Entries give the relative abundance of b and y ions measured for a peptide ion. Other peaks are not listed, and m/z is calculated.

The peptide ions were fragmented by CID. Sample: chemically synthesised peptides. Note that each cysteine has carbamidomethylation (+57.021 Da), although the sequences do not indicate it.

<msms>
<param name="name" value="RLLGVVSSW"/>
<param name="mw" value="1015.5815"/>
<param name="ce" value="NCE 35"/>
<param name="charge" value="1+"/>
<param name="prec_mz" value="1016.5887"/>
<mzs>292.129 379.161 383.277 440.298 478.230 539.366 577.298 638.435 725.467 747.404 812.499 860.488</mzs>
<intensities>10 30 110 170 50 210 20 250 430 90 1000 90</intensities>
<ann>"y2" "y3" "b3" "b4" "y4" "b5" "y5" "b6" "b7" "y7" "b8" "y8"</ann>
</msms>

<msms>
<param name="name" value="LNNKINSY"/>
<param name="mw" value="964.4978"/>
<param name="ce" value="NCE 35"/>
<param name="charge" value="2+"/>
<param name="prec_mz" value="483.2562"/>
<mzs>182.081 228.134 269.113 342.177 349.203 383.156 392.719 426.714 470.272 496.240 583.356 624.335 697.399 738.378 784.431 852.421</mzs>
<intensities>420 510 620 80 20 340 210 80 190 90 360 180 640 1000 540 250</intensities>
<ann>"y1" "b2" "y2" "b3" "b6++" "y3" "b7++" "y7++" "b4" "y4" "b5" "y5" "b6" "y6" "b7" "y7"</ann>
</msms>

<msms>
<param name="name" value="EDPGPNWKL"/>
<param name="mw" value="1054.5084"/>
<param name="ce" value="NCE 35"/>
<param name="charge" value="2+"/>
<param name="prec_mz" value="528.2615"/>
<mzs>245.077 260.197 280.663 342.130 399.151 406.227 446.276 462.714 463.740 496.204 657.372 714.393 796.326 811.446 924.421</mzs>
<intensities>50 80 30 30 20 1000 50 210 100 100 60 30 40 130 30</intensities>
<ann>"b2" "y2" "y4++" "b3" "b4" "y7++" "y3" "b8++" "y8++" "b5" "y5" "y6" "b7" "y7" "b8"</ann>
</msms>

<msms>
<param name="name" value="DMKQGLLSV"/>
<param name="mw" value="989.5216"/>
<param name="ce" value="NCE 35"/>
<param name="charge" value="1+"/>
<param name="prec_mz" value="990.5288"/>
<mzs>318.202 375.170 431.286 488.308 503.228 560.250 616.366 673.334 744.461 786.418 873.450 875.502</mzs>
<intensities>10 60 10 70 230 70 250 270 360 900 790 1000</intensities>
<ann>"y3" "b3" "y4" "y5" "b4" "b5" "y6" "b6" "y7" "b7" "b8" "y8"</ann>
</msms>

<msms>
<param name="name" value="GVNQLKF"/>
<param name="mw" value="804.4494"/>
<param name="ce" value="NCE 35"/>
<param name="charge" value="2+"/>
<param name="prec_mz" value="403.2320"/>
<mzs>157.097 166.086 271.140 294.181 320.692 325.187 374.721 407.265 512.283 535.324 640.378 649.367</mzs>
<intensities>140 850 40 150 260 230 20 20 610 70 1000 540</intensities>
<ann>"b2" "y1" "b3" "y2" "b6++" "y5++" "y6++" "y3" "b5" "y4" "b6" "y5"</ann>
</msms>